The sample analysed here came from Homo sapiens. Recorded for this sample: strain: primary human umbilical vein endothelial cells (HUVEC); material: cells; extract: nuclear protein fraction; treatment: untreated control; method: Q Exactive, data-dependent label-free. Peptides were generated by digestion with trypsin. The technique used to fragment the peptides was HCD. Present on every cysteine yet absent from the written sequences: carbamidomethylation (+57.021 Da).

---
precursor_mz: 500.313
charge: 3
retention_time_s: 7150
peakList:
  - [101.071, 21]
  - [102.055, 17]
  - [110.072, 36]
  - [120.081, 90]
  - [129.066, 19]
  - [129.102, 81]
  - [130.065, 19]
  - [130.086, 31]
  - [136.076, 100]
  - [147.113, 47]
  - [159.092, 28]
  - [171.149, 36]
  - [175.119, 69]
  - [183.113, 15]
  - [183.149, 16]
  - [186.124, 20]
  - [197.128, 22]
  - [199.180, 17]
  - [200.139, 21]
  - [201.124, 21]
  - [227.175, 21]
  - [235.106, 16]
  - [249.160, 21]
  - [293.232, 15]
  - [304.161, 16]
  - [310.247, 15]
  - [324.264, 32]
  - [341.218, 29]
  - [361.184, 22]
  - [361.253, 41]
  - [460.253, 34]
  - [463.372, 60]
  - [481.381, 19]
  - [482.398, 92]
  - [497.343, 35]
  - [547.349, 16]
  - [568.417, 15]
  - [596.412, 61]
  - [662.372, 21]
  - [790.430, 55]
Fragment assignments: y1 +K (147.11), y5 (547.35), y6 +D (662.37), y8 +GA (790.43), b2 +KA (200.14), b5 +LLA (497.34), b6 +V (596.41), y1-H2O (129.10), y1-NH3 (130.09), b2-NH3 (183.11), a6 (568.42), internal AVIG (341.22)
Best match: KALLAVIGADSVTLK
How sure: high, 99%
Modified residues: none
Chemical formula: C68H123N17O20
Calculated mass: 1497.9130 Da
Matched intensity: 31%
Protein's organism: Homo sapiens
Observed mass: 1497.917 Da